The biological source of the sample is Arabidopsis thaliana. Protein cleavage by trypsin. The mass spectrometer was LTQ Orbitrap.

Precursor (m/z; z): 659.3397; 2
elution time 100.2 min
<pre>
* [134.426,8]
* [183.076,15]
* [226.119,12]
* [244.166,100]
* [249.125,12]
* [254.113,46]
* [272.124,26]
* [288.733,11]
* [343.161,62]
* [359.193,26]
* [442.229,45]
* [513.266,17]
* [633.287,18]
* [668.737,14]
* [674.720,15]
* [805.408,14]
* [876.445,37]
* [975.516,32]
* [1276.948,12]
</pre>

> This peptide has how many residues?
The peptide has 13 residues.

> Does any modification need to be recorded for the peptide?
Yes. To be listed: acetylation on the N-terminus and oxidation on M8.

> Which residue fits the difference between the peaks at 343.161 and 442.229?
Observed difference: 99.068. Matching residue: valine (V). Residue mass: 99.068.

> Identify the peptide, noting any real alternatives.
  [Acetyl]-ASAAVASM[Oxidation]VLDPK (prob. 0.99)

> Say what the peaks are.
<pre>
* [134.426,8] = none
* [183.076,15] = b2-H2O
* [226.119,12] = none
* [244.166,100] = y2
* [249.125,12] = none
* [254.113,46] = b3-H2O
* [272.124,26] = b3
* [288.733,11] = none
* [343.161,62] = b4
* [359.193,26] = y3
* [442.229,45] = b5
* [513.266,17] = b6
* [633.287,18] = none
* [668.737,14] = none
* [674.720,15] = none
* [805.408,14] = y7
* [876.445,37] = y8
* [975.516,32] = y9
* [1276.948,12] = none
</pre>

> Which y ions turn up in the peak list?
y2, y3, y7, y8 and y9.

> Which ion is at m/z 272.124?
m/z 272.124 is b3: the first 3 residues (ASA), charge 1+.